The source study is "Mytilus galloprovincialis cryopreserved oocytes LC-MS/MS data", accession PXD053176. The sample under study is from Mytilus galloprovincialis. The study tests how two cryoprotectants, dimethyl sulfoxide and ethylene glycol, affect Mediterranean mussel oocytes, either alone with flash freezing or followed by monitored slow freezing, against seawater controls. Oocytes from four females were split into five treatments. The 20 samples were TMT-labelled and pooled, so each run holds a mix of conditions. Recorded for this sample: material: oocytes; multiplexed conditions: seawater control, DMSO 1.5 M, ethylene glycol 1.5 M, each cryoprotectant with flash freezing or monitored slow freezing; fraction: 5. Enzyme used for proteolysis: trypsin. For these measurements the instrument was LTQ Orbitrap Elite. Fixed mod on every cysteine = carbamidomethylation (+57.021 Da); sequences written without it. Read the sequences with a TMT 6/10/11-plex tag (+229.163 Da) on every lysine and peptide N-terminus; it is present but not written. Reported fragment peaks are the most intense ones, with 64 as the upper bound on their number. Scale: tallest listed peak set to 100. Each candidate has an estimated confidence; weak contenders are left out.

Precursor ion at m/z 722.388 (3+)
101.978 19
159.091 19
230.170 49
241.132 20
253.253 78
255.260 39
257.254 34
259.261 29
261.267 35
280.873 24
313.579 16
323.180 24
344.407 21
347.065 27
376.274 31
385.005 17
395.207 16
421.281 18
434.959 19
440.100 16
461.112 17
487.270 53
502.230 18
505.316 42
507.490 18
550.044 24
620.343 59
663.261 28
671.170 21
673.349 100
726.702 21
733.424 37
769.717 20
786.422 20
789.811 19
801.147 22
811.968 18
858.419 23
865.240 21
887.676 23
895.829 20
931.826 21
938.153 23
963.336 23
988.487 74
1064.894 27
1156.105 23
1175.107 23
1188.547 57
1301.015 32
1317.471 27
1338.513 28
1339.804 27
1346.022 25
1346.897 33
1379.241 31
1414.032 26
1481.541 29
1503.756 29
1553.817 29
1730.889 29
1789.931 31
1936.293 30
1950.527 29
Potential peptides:
  EQWLSDMSLILDEK - near certain
Molecular formula: C91[13C]8H159N19[15N]2O30S
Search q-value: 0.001
Observed mass: 2164.142 Da
Marked peaks: b3 673.349, b6 988.487, y3 620.343, b8-H2O 1188.547, b2 487.270, intact tag 230.170, y2 505.316, y4 733.424, y1 376.274, y13-NH3 1789.931, W immonium 159.091, internal WLSD 502.230